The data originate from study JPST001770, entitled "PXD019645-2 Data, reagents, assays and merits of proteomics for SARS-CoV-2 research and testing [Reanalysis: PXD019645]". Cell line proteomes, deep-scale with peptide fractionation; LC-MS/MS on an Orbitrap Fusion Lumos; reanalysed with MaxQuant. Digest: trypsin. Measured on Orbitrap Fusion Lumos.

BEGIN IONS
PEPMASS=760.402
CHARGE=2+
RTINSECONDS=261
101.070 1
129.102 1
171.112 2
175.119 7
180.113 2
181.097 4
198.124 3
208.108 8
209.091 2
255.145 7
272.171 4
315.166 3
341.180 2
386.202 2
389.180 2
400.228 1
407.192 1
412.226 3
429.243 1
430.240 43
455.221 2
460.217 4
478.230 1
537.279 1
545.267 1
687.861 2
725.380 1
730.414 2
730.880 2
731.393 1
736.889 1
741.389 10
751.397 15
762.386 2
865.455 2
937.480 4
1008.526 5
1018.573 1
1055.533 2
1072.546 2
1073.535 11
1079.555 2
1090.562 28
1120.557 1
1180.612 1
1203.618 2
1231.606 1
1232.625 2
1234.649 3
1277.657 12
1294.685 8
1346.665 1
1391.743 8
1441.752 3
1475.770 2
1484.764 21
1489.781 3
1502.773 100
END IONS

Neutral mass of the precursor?
The calculation (m/z − 1.00728) × 2 returns 1518.789 Da.

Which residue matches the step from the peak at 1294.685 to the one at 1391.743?
Spacing 97.058 -> proline (P), residue mass 97.053.

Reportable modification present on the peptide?
Negative.

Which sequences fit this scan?
QPPTAAGRPVDASPR [confident, 99%]

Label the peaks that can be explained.
a1 at 101.070; y1 at 175.119; a2 at 198.124; b2-H2O at 208.108; b2-NH3 at 209.091; y2-NH3 at 255.145; y2 at 272.171; int(PTAA) at 341.180; b4-NH3 at 407.192; y4-H2O at 412.226; y4 at 430.240; b5-NH3 at 478.230; y5 at 545.267; y14-NH3^2 at 687.861; y7 at 741.389; precursor-H2O^2 at 751.397; b8-NH3 at 762.386; y9-NH3 at 937.480; y10-NH3 at 1008.526; b11-H2O at 1072.546; b11-NH3 at 1073.535; y11-NH3 at 1079.555; b11 at 1090.562; y12-NH3 at 1180.612; b13-NH3 at 1231.606; y13-NH3 at 1277.657; y13 at 1294.685; y14 at 1391.743

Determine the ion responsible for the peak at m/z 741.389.
Ion: y7. m/z: 741.389. Corresponds to the last 7 residues (PVDASPR), charge 1+.

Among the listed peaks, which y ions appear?
y1, y2, y4, y5, y7, y13 and y14.

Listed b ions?
b11.